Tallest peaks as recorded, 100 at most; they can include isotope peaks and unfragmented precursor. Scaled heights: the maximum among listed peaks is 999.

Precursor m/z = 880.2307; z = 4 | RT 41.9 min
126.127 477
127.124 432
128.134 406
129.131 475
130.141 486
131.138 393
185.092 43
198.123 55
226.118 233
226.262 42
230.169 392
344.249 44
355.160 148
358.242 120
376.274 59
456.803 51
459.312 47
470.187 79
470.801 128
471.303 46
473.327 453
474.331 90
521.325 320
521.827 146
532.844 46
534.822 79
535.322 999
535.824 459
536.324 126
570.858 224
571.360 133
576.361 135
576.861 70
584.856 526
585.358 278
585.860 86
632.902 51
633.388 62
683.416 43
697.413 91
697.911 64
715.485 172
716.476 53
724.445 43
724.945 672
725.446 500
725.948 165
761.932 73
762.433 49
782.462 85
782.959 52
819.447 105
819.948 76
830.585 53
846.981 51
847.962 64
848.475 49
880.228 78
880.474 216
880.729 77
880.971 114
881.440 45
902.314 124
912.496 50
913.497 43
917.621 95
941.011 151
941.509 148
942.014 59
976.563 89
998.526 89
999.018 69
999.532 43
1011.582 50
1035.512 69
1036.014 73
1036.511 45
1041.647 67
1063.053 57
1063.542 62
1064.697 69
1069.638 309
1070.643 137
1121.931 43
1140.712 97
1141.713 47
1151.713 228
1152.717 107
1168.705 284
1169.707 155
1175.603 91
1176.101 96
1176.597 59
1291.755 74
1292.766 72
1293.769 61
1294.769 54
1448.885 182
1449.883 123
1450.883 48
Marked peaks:
- y1 +K[TMT6plex], 376.274
- y2 +P, 473.327
- y3 +K[TMT6plex], 830.585
- y4 +S, 917.621
- y4^2, 459.312
- y5^2 +F, 532.844
- y6 +S, 1151.713
- y6^2, 576.361
- y7^2 +I, 632.902
- y9 +PS, 1448.885
- y9^2, 724.945
- y10^2 +D, 782.462
- y11^2 +E, 846.981
- y12^2 +M, 912.496
- y13^2 +G, 941.011
- y14^2 +N[Deamidated], 998.526
- y15^2 +E, 1063.053
- y17^2 +PQ, 1175.603
- b2 +[TMT6plex]-QK[TMT6plex], 715.485
- b2^2, 358.242
- b4^2 +PQ, 470.801
- b5 +E, 1069.638
- b5^2, 535.322
- b6 +V, 1168.705
- b6^2, 584.856
- b7^2 +P, 633.388
- b8^2 +Q, 697.413
- b9^2 +E, 761.932
- b10^2 +N[Deamidated], 819.447
- b11^2 +G, 847.962
- b14^2 +MED, 1035.512
- a5, 1041.647
- a6, 1140.712
- p^4, 880.228
- int. PS, 185.092
- int. PQ-CO, 198.123
- int. PQ, 226.118
- int. PQE, 355.160
- int. PQEN[Deamidated], 470.187
- intact tag, 230.169
- reporter ion, 126.127
- reporter ion, 127.124
- reporter ion, 128.134
- reporter ion, 129.131
- reporter ion, 130.141
- reporter ion, 131.138
- b4^2 13C, 471.303
- y2 13C, 474.331
- b5^2 13C, 535.824
- b5^2 13C2, 536.324
- y6^2 13C, 576.861
- b6^2 13C, 585.358
- b6^2 13C2, 585.860
- b8^2 13C, 697.911
- y9^2 13C, 725.446
- y9^2 13C2, 725.948
- b9^2 13C, 762.433
- y10^2 13C, 782.959
- b10^2 13C, 819.948
- p^4 13C, 880.474
- p^4 13C2, 880.729
- y13^2 13C, 941.509
- y13^2 13C2, 942.014
- b14^2 13C, 1036.014
- b14^2 13C2, 1036.511
- b5 13C, 1070.643
- a6 13C, 1141.713
- y6 13C, 1152.717
- b6 13C, 1169.707
- y17^2 13C, 1176.101
- y17^2 13C2, 1176.597
- y9 13C, 1449.883
- y9 13C2, 1450.883
Peptide matches:
  [TMT6plex]-QK[TMT6plex]PQEVPQEN[Deamidated]GMEDPSISFSK[TMT6plex]PK[TMT6plex] - secure, 99%
Mods: a TMT 6/10/11-plex tag on the N-terminus, a TMT 6/10/11-plex tag on K2, deamidation on N10, a TMT 6/10/11-plex tag on K21 and a TMT 6/10/11-plex tag on K23
Elemental formula: C144[13C]16H257N33[15N]4O48S
Precursor error: -0.2 ppm
Explained intensity: 85%
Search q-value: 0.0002
Protein match: Nucleolar protein 56 (NOP56, O00567)
Taxon: Homo sapiens
Neutral mass: 3516.894 Da

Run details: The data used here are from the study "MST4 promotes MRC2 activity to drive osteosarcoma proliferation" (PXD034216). The origin of the sample is Homo sapiens. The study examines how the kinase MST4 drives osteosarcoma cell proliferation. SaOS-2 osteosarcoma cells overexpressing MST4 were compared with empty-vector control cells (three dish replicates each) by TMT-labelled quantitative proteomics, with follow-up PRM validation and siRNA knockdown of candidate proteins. Conditions of this sample: strain: SaOS-2; material: osteosarcoma cells; tmt mix: MST4 overexpression and empty vector control, three replicates each. Proteolysis was carried out with trypsin. Mass spectrometer: Orbitrap Fusion. Fragmentation method: HCD.